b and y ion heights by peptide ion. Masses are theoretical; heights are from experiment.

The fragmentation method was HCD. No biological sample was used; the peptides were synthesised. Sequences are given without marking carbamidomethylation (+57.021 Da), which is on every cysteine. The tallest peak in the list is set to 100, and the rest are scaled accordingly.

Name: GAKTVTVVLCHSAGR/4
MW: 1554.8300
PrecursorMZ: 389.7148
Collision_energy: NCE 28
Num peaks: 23
129.066 2 b2+
175.119 8 y1+
232.140 2 y2+
257.161 3 b3+
264.138 11 y5++
279.666 1 b6++
300.489 2 y8+++
303.178 4 y3+
333.512 1 y9+++
344.153 28 y6++
358.208 4 b4+
390.210 100 y4+
400.695 38 y7++
450.229 36 y8++
457.277 10 b5+
499.764 11 y9++
527.268 29 y5+
550.287 2 y10++
558.325 14 b6+
657.393 6 b7+
687.299 22 y6+
800.383 8 y7+
899.452 1 y8+

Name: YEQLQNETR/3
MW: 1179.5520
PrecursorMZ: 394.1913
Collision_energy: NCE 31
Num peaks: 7
175.119 45 y1+
276.167 19 y2+
293.113 65 b2+
405.209 17 y3+
421.172 100 b3+
519.252 48 y4+
534.256 14 b4+

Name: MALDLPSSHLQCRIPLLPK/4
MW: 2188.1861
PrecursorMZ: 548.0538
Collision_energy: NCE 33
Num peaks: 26
147.113 9 y1+
203.085 39 b2+
244.166 57 y2+
316.169 5 b3+
357.250 4 y3+
431.196 5 b4+
458.939 1 y11+++
487.950 1 y12+++
516.961 2 y13+++
549.312 80 y14+++
562.834 2 y9++
567.386 6 y5+
587.006 25 y15+++
619.376 6 y10++
625.349 9 y16+++
663.043 10 y17+++
686.722 6 y18+++
687.906 12 y11++
731.422 9 y12++
774.938 15 y13++
823.464 100 y14++
880.006 11 y15++
937.519 19 y16++
996.602 2 y8+
1124.661 1 y9+
1237.745 1 y10+

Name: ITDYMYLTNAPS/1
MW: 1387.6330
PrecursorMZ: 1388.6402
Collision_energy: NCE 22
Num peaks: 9
602.314 4 y6+
624.270 2 b5+
765.378 4 y7+
787.333 15 b6+
900.417 16 b7+
1001.465 7 b8+
1115.508 9 b9+
1186.545 100 b10+
1283.598 2 b11+

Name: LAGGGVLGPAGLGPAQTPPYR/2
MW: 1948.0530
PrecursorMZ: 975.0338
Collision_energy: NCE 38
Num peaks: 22
175.119 18 y1+
185.128 6 b2+
242.150 4 b3+
299.171 5 b4+
338.182 3 y2+
356.193 20 b5+
435.235 13 y3+
455.261 27 b6+
532.288 100 y4+
568.345 1 b7+
625.367 2 b8+
633.336 22 y5+
761.394 9 y6+
832.431 7 y7+
929.484 41 y8+
986.505 81 y9+
1099.589 15 y10+
1156.611 45 y11+
1227.648 14 y12+
1324.701 74 y13+
1381.722 98 y14+
1494.806 34 y15+

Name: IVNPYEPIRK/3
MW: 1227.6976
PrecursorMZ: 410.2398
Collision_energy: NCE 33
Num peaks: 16
147.113 9 y1+
213.160 16 b2+
257.179 10 y4++
303.214 5 y2+
327.203 11 b3+
403.232 2 y6++
416.298 7 y3+
424.255 3 b4+
451.758 34 y7++
508.780 4 y8++
513.351 100 y4+
587.319 1 b5+
642.393 45 y5+
805.457 36 y6+
902.509 24 y7+
1016.552 1 y8+

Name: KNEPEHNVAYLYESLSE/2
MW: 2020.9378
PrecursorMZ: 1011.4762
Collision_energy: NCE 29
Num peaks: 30
148.060 9 y1+
235.092 56 y2+
243.145 3 b2+
348.177 11 y3+
372.188 14 b3+
435.209 11 y4+
474.730 6 b8++
510.249 24 b9++
564.251 9 y5+
591.781 77 b10++
598.283 9 b5+
648.323 100 b11++
712.838 7 y12++
727.314 11 y6+
729.854 54 b12++
735.342 17 b6+
777.360 4 y13++
794.376 58 b13++
837.892 54 b14++
840.399 6 y7+
849.385 11 b7+
894.434 19 b15++
937.950 14 b16++
948.453 26 b8+
1003.462 5 y8+
1019.490 33 b9+
1182.554 27 b10+
1295.638 30 b11+
1458.701 7 b12+
1587.744 2 b13+

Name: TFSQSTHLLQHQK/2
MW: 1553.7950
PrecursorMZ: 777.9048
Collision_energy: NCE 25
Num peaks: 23
249.123 22 b2+
275.171 27 y2+
412.230 43 y3+
464.214 8 b4+
540.289 31 y4+
551.246 8 b5+
610.331 14 y10++
640.823 9 b11++
652.294 6 b6+
653.373 31 y5+
653.847 93 y11++
704.852 100 b12++
727.381 18 y12++
766.457 26 y6+
789.353 10 b7+
902.437 30 b8+
903.516 33 y7+
1004.564 22 y8+
1015.521 27 b9+
1091.596 29 y9+
1143.579 37 b10+
1280.638 32 b11+
1306.686 25 y11+

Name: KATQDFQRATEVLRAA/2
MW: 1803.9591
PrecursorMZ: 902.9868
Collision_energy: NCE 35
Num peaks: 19
161.092 7 y2+
200.139 9 b2+
317.193 13 y3+
529.346 27 y5+
544.273 13 b5+
631.354 100 y11++
638.818 22 b11++
658.388 7 y6+
688.352 24 b12++
688.868 10 y12++
744.894 9 b13++
759.436 16 y7+
803.421 11 y14++
822.944 31 b14++
830.473 30 y8+
838.939 8 y15++
858.463 13 b15++
975.501 8 b8+
1276.628 14 b11+